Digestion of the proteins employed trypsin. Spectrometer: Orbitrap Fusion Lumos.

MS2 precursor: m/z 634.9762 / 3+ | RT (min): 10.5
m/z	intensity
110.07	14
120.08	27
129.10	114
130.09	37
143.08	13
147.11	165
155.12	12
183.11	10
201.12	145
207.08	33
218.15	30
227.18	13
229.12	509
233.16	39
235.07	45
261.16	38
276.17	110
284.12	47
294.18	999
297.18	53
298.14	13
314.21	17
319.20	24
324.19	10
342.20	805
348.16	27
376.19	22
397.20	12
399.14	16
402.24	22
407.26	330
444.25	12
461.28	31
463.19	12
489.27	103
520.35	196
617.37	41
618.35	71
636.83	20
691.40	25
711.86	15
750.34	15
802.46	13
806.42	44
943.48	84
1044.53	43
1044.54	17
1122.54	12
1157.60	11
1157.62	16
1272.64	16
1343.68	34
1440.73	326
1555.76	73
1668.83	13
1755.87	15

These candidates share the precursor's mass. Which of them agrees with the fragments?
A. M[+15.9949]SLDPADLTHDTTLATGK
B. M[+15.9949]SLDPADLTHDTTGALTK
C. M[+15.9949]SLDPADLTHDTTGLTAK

C, sequence M[+15.9949]SLDPADLTHDTTGLTAK. b and y ion matches: 16 for A, 16 for B and 18 for C.

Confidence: 99%
Labelled peaks: {"y1": 147.11, "y2": 218.15, "y3": 319.20, "y7": 691.40, "y8": 806.42, "y9": 943.48, "y10": 1044.54, "y11": 1157.62, "y12": 1272.64, "y12^2+": 636.83, "y13": 1343.68, "y14": 1440.73, "y15": 1555.76, "y16": 1668.83, "y17": 1755.87, "b2": 235.07, "b3": 348.16, "b4": 463.19, "y1-H2O": 129.10, "y1-NH3": 130.09, "y2-NH3": 201.12, "y14-H2O^2+": 711.86, "a2": 207.08, "internal DPA": 284.12, "internal LDPA": 397.20, "Imm-H": 110.07}